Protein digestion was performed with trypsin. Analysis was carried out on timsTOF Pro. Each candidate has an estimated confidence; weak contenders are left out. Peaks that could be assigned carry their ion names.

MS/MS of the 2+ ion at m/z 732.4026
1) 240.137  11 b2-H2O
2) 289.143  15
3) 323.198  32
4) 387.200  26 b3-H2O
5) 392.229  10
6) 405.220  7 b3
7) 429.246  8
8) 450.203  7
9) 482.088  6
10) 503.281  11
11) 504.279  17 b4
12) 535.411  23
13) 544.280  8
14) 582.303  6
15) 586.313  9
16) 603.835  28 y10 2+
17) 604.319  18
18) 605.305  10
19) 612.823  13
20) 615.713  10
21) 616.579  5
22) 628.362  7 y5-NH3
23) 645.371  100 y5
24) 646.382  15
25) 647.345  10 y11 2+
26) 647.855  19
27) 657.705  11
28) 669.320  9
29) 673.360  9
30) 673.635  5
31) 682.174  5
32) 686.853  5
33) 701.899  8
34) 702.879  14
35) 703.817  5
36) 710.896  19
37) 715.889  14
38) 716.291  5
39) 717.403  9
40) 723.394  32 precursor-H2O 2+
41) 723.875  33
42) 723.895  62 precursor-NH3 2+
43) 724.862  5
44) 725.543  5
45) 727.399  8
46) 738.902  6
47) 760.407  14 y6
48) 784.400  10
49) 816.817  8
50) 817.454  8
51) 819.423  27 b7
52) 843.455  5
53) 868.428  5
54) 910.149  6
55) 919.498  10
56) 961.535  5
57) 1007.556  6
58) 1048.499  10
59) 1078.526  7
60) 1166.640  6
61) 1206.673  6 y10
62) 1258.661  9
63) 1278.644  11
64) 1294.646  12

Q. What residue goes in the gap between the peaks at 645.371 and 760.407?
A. gap=115.036; residue=aspartate (D); residue mass=115.027

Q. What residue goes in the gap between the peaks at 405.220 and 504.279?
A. The gap is 99.059, which matches valine (V), residue mass 99.068.

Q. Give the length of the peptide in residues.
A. It contains 12 residues.

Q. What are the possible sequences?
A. (+57.02)-LSFVTVDSNLRR
Certainty: probable, 85%
Also possible: none of these - outside chance, 15%

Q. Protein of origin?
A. Alpha-2-macroglobulin (A2M, Q7SIH1), residues 350 to 361.

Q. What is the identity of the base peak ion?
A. The ion y5 accounts for m/z 645.371: the last 5 residues (SNLRR), charge 1+.